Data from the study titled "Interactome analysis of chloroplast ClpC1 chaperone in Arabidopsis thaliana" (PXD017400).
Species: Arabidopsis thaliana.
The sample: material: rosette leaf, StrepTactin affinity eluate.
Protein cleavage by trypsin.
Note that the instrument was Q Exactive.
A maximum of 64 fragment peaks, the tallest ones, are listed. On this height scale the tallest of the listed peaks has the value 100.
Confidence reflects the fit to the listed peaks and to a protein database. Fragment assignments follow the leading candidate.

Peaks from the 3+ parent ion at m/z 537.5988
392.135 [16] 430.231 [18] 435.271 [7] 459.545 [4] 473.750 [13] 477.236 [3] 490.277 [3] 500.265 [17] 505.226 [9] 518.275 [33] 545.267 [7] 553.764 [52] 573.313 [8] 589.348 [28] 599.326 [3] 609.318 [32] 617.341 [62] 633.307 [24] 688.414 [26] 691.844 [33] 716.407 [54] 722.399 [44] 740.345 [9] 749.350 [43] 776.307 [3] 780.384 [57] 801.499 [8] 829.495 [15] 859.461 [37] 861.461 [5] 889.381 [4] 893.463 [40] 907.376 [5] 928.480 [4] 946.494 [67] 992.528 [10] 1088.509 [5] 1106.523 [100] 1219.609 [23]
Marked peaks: {"435.271": "y3 +FLR", "609.318": "y4 +C[Propionamide]", "722.399": "y5 +L", "859.461": "y6 +H", "430.231": "y6++", "946.494": "y7 +S", "473.750": "y7++", "1106.523": "y8 +C[Carbamidomethyl]", "553.764": "y8++", "1219.609": "y9 +L", "691.844": "y10++ +Y", "749.350": "y11++ +D", "889.381": "b7", "928.480": "y7-H2O", "1088.509": "y8-H2O", "740.345": "y11-H2O++"}
Call: IDYLC[Carbamidomethyl]SHLC[Propionamide]FLR
Certainty: good, 90%
Formula: C72H111N19O19S2
Mass error: +0.0 ppm
Bond coverage: 9 of 11
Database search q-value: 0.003
Measured neutral mass: 1609.775 Da
Stretches of unproven order: F10-R12